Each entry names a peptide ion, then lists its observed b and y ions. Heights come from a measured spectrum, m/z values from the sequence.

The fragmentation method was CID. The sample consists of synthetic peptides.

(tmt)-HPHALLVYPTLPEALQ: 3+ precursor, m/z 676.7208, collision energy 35
-----
- (260.160,2) = y2
- (393.235,3) = b5^2+
- (449.777,7) = b6^2+
- (499.311,10) = b7^2+
- (557.293,29) = y5
- (580.843,14) = b8^2+
- (629.369,2) = b9^2+
- (679.893,1) = b10^2+
- (736.435,59) = b11^2+
- (785.462,1) = b5
- (849.482,5) = b13^2+
- (868.477,7) = y8
- (885.001,54) = b14^2+
- (941.543,100) = b15^2+
- (997.614,3) = b7
- (1031.541,3) = y9
- (1160.678,2) = b8
-----

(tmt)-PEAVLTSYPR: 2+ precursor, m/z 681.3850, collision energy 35
-----
- (272.172,18) = y2
- (327.223,2) = b1
- (418.237,11) = y7^2+
- (435.235,14) = y3
- (456.266,97) = b2
- (522.267,25) = y4
- (527.303,57) = b3
- (623.315,38) = y5
- (626.371,85) = b4
- (736.399,43) = y6
- (739.455,55) = b5
- (835.467,39) = y7
- (840.503,32) = b6
- (906.504,100) = y8
- (927.535,30) = b7
- (1035.547,14) = y9
- (1090.598,17) = b8
- (1187.651,26) = b9
-----

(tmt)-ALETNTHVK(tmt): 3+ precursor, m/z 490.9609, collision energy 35
-----
- (301.207,2) = b1
- (306.705,33) = y3^2+
- (357.229,9) = y4^2+
- (376.276,92) = y1
- (414.291,7) = b2
- (464.774,37) = y6^2+
- (475.344,100) = y2
- (498.769,30) = b7^2+
- (529.296,2) = y7^2+
- (543.334,29) = b3
- (548.303,20) = b8^2+
- (585.838,3) = y8^2+
- (612.403,23) = y3
- (644.382,8) = b4
- (713.451,3) = y4
- (758.425,22) = b5
- (859.472,35) = b6
-----